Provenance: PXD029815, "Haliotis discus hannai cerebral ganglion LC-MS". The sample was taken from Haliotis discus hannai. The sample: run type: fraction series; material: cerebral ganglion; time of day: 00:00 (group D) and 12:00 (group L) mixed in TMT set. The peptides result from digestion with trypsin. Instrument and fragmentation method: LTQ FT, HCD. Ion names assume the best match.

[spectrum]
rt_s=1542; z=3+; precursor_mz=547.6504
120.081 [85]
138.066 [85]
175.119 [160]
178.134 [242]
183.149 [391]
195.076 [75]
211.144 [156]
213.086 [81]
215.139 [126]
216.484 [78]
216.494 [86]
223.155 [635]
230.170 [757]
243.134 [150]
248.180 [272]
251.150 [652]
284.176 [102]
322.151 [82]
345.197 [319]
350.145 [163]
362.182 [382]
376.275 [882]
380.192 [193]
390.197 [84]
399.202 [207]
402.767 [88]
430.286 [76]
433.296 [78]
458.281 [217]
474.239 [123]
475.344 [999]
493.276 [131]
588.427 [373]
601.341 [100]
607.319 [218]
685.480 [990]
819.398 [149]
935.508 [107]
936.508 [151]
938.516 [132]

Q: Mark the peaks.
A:
183.149: int(PI-CO)
211.144: int(PI)
213.086: int(PD)
215.139: int(LE-CO)
223.155: a2
230.170: intact tag
243.134: int(LE)
251.150: b2
350.145: int(PDH)
362.182: b3-H2O
376.275: y1
380.192: b3
475.344: y2
493.276: b4
588.427: y3
607.319: b5
685.480: y4
819.398: b7

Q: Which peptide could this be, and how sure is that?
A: HLEINPDHPIVK(tmt)
Certainty: very strong